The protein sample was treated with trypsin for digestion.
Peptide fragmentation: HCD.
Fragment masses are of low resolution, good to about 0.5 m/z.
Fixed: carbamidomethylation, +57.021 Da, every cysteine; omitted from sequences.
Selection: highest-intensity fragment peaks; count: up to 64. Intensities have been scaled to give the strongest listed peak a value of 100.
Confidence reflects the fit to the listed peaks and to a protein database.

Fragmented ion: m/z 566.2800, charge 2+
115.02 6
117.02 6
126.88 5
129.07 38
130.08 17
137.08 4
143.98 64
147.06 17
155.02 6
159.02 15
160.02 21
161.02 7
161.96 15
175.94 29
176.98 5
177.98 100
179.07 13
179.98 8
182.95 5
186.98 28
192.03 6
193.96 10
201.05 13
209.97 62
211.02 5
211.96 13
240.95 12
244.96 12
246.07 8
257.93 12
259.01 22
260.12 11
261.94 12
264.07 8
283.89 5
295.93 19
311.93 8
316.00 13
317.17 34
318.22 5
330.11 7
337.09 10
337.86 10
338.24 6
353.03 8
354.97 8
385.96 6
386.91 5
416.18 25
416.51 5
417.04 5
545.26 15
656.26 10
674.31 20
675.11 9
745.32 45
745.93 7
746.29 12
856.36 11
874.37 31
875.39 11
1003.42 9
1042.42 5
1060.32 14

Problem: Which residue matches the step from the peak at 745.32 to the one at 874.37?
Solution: The residue matching the gap of 129.05 is glutamate (E), residue mass 129.04.

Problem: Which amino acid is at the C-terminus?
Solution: Residue: lysine (K).

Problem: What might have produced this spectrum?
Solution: AGEEAEEVGLK 99%

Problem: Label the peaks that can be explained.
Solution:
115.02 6 n/a
117.02 6 n/a
126.88 5 n/a
129.07 38 b2 or y1-H2O
130.08 17 n/a
137.08 4 n/a
143.98 64 n/a
147.06 17 y1
155.02 6 n/a
159.02 15 n/a
160.02 21 n/a
161.02 7 n/a
161.96 15 n/a
175.94 29 n/a
176.98 5 n/a
177.98 100 n/a
179.07 13 n/a
179.98 8 n/a
182.95 5 n/a
186.98 28 n/a
192.03 6 n/a
193.96 10 n/a
201.05 13 n/a
209.97 62 n/a
211.02 5 n/a
211.96 13 n/a
240.95 12 n/a
244.96 12 n/a
246.07 8 n/a
257.93 12 b3
259.01 22 n/a
260.12 11 y2
261.94 12 n/a
264.07 8 y5-H2O++
283.89 5 n/a
295.93 19 n/a
311.93 8 n/a
316.00 13 n/a
317.17 34 y3
318.22 5 n/a
330.11 7 n/a
337.09 10 n/a
337.86 10 n/a
338.24 6 n/a
353.03 8 n/a
354.97 8 n/a
385.96 6 n/a
386.91 5 n/a
416.18 25 y4
416.51 5 n/a
417.04 5 n/a
545.26 15 y5
656.26 10 y6-H2O
674.31 20 y6
675.11 9 y6 isotope
745.32 45 y7
745.93 7 n/a
746.29 12 n/a
856.36 11 y8-H2O
874.37 31 y8
875.39 11 y8 isotope
1003.42 9 y9
1042.42 5 y10-H2O
1060.32 14 y10

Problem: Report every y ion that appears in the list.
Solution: y1, y2, y3, y4, y5, y6, y7, y8, y9 and y10.

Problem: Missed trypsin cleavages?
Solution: No.

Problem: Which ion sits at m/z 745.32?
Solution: The identity of the m/z 745.32 peak is y7: the last 7 residues (AEEVGLK), charge 1+.

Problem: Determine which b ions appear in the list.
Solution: b3.